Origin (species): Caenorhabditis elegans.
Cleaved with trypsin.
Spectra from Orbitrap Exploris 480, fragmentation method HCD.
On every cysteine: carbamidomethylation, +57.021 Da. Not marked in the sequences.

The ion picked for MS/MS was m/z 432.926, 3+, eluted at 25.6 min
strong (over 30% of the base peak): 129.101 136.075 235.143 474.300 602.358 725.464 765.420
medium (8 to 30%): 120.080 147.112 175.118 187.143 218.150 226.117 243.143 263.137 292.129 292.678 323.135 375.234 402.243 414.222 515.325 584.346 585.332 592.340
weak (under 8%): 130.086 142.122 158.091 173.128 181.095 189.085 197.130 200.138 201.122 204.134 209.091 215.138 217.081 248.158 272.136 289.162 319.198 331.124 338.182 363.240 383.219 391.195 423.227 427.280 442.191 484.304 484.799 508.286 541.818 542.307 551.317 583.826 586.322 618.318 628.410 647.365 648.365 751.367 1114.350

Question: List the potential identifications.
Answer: ITDNKPILLNR
Estimated confidence: almost certain, 99%

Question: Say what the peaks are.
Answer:
- 158.091: y1-NH3
- 175.118: y1
- 187.143: a2
- 197.130: b2-H2O
- 215.138: b2
- 272.136: y2-NH3
- 289.162: y2
- 331.124: internal-TDN
- 363.240: y6²⁺
- 402.243: y3
- 427.280: y7²⁺
- 484.304: y8²⁺
- 515.325: y4
- 541.818: y9²⁺
- 583.826: y10-NH3²⁺
- 592.340: y10²⁺
- 628.410: y5
- 725.464: y6
- 765.420: b7-NH3

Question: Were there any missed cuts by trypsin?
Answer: It has none.